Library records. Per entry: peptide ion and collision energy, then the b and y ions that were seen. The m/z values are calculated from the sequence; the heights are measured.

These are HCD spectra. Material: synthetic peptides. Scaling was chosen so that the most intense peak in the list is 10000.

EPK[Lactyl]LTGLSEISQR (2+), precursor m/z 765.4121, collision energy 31
990.521 (10000) y9
175.119 (9028) y1
889.474 (6685) y8
719.368 (4363) y6
1103.605 (3953) y10
427.219 (2590) b3
390.210 (2275) y3
678.356 (1870) b12 2+
503.294 (1511) y4
632.336 (1215) y5
832.452 (1207) y7
227.103 (746) b2
1027.531 (249) b9
700.891 (126) y12 2+
1303.722 (122) y11
698.372 (98) b6

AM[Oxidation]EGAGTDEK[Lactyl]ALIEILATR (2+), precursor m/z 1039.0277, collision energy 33
999.620 (10000) y9
1601.875 (8091) y14
702.414 (7773) y6
815.499 (6274) y7
928.583 (6260) y8
1199.736 (5610) y10
573.372 (5503) y5
1443.805 (5293) y12
460.288 (5195) y4
1328.778 (4768) y11
347.204 (4016) y3
175.119 (3525) y1
219.080 (3501) b2
1544.853 (3015) y13
1729.933 (2344) y16
1672.912 (2030) y15
405.144 (1840) b4
276.167 (1742) y2
348.122 (1488) b3
1858.976 (1383) y17
476.181 (710) b5
634.250 (334) b7

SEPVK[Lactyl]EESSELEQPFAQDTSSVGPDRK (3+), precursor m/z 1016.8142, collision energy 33
1504.739 (10000) y14
572.315 (5405) y5
752.873 (4795) y14 2+
946.495 (4753) y9
1189.581 (4644) y11
217.082 (4314) b2
303.214 (3303) y2
958.436 (3240) b8
1260.618 (3210) y12
1154.040 (2729) y21 2+
845.448 (2727) y8
758.416 (2413) y7
423.227 (2174) y8 2+
1407.686 (1898) y13
1061.522 (1801) y10
314.135 (1714) b3
1318.620 (1611) y23 2+
147.113 (1257) y1

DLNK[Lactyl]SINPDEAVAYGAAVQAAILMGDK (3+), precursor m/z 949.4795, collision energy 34
1244.667 (10000) y13
1045.571 (7095) y10
450.202 (6499) y4
946.503 (6445) y9
563.286 (6113) y5
543.277 (5811) b4
818.444 (5220) y8
319.161 (4585) y3
1116.608 (4348) y11
747.407 (4287) y7
857.436 (4004) b7
1407.730 (3955) y14
676.370 (3601) y6
1478.767 (3525) y15
1269.596 (3457) b11
229.118 (2651) b2
1187.645 (2610) y12
635.302 (2559) b11 2+
147.113 (2125) y1
630.309 (2046) b5
743.393 (1903) b6
343.161 (1588) b3
1198.559 (1302) b10
599.783 (1166) b10 2+
1439.701 (1102) b13
684.836 (848) b12 2+
1069.516 (830) b9
1368.664 (689) b12

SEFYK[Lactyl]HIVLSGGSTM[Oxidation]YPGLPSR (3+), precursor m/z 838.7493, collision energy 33
626.362 (10000) y6
364.150 (5547) b3
217.082 (4868) b2
864.389 (4170) b6
977.473 (4055) b7
359.204 (3564) y3
529.309 (2883) y5
789.425 (2457) y7
1076.541 (2229) b8
175.119 (1921) y1
527.214 (1592) b4
1189.625 (1390) b9
727.330 (1384) b5
1078.522 (637) b19 2+
1390.700 (499) b12
472.288 (458) y4
313.685 (457) y6 2+
667.343 (295) b11 2+
262.151 (214) y2

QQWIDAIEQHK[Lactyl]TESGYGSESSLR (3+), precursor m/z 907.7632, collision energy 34
1272.570 (10000) y12
1042.480 (6235) y10
1472.686 (5654) y13
1171.523 (4023) y11
1083.501 (4021) y19 2+
257.124 (3484) b2
175.119 (3459) y1
735.363 (3210) y7
955.448 (3079) y9
1025.987 (2625) y18 2+
1140.043 (2465) y20 2+
1609.745 (2357) y14
805.376 (2345) y14 2+
462.267 (2223) y4
1233.083 (2222) y21 2+
898.427 (1608) y8
990.469 (1490) y17 2+
933.927 (1329) y16 2+
443.204 (1196) b3
288.203 (1144) y2
678.342 (1015) y6
1866.846 (913) y16
869.406 (911) y15 2+
591.310 (737) y5
375.235 (720) y3
1737.804 (529) y15
478.228 (439) y9 2+
840.405 (342) b13 2+

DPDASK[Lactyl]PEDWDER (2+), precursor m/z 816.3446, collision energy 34
946.390 (10000) y7
328.114 (3901) b3
304.162 (3853) y2
1233.538 (2891) y9
605.268 (2184) y4
213.087 (2119) b2
399.151 (1992) b4
175.119 (1680) y1
1146.506 (1130) y8
486.183 (880) b5
1304.575 (807) y10
720.295 (745) y5
1419.602 (601) y11
849.337 (384) y6
686.299 (322) b6
419.188 (248) y3
473.699 (173) y7 2+

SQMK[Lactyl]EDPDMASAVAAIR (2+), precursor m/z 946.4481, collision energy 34
1101.572 (10000) y11
216.098 (3367) b2
1216.599 (2910) y12
1345.642 (2837) y13
889.492 (1908) y9
175.119 (1113) y1
347.138 (964) b3
430.277 (897) y4
1545.758 (805) y14
758.452 (796) y8
687.415 (760) y7
529.346 (550) y5
1004.519 (482) y10
547.254 (474) b4
359.240 (399) y3
1676.798 (373) y15
600.383 (373) y6
288.203 (249) y2
676.297 (181) b5
682.279 (131) b12 2+
791.324 (127) b6
502.205 (85) b8 2+
773.383 (81) y14 2+

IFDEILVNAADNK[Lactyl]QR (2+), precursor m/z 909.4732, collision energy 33
988.481 (10000) y8
1200.633 (8672) y10
1087.549 (7935) y9
505.229 (4670) b4
617.337 (3540) y4
803.401 (3254) y6
1201.610 (3159) b11
874.438 (3015) y7
376.187 (2317) b3
618.313 (1945) b5
1313.717 (1447) y11
732.363 (1375) y5
1557.787 (1337) y13
175.119 (1254) y1
261.160 (1178) b2
731.397 (654) b6
303.178 (547) y2
1442.760 (486) y12
503.294 (462) y3
1015.546 (223) b9
830.466 (75) b7

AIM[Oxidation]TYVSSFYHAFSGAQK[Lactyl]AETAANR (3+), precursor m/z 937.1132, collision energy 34
175.119 (10000) y1
1275.629 (3945) y12
732.363 (2947) y7
185.128 (2871) b2
532.284 (2512) y5
1057.998 (2349) y19 2+
1493.734 (2140) y14
661.326 (2123) y6
932.480 (2120) y8
1107.532 (2086) y20 2+

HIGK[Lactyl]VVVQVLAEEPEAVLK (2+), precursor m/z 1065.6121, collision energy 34
251.150 (10000) b2
656.398 (9873) y6
1032.620 (6348) b9
607.356 (6318) b5
706.425 (6104) b6
933.552 (5420) b8
1474.826 (5352) b13
508.288 (4956) b4
1145.704 (3965) b10
805.493 (3718) b7
1424.800 (3347) y13
1216.741 (3298) b11
1098.604 (3179) y10
147.113 (3059) y1
260.197 (2825) y2
1523.868 (2617) y14
1197.672 (2335) y11
985.520 (2179) y9
1345.784 (2141) b12
430.302 (2134) y4
1880.074 (2106) y17
516.814 (1929) b9 2+
359.265 (1823) y3
785.440 (1785) y7
1325.731 (1483) y12
573.356 (1335) b10 2+
608.874 (1174) b11 2+
914.483 (1075) y8
599.340 (969) y11 2+
673.396 (914) b12 2+
308.172 (806) b3

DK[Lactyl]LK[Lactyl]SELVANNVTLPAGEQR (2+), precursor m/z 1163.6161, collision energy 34
657.331 (10000) y6
1269.655 (4421) y12
316.150 (3235) b2
429.234 (2637) b3
871.463 (2556) y8
1368.723 (1971) y13
1198.617 (1827) y11
770.416 (1489) y7
303.178 (1476) y2
629.350 (1370) b4
1084.575 (1182) y10
1697.882 (1168) y16
1481.807 (1113) y14
970.532 (834) y9
175.119 (636) y1
489.242 (619) y4
1610.850 (600) y15
958.509 (517) b7
845.425 (441) b6
1057.578 (391) b8
1897.998 (348) y17
560.279 (262) y5
716.383 (210) b5
1128.615 (157) b9
1356.701 (100) b11
1242.658 (75) b10

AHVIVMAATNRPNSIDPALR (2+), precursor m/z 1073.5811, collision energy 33
456.293 (10000) y4
1690.869 (6001) b16
175.119 (1451) y1
748.402 (1332) y14 2+
308.172 (1240) b3
209.103 (1108) b2
421.256 (611) b4
520.324 (557) b5
982.532 (434) y9

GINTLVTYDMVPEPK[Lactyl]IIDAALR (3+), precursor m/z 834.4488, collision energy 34
1294.737 (10000) y11
534.824 (7480) y9 2+
1068.641 (6611) y9
771.472 (3037) y7
658.388 (2925) y6
430.277 (2827) y4
175.119 (1553) y1
545.304 (1478) y5
647.872 (1360) y11 2+
386.203 (1175) b4
971.588 (1110) y8
499.287 (734) b5
1197.684 (709) y10
171.113 (599) b2
598.356 (583) b6
285.156 (436) b3
699.404 (428) b7
288.203 (365) y2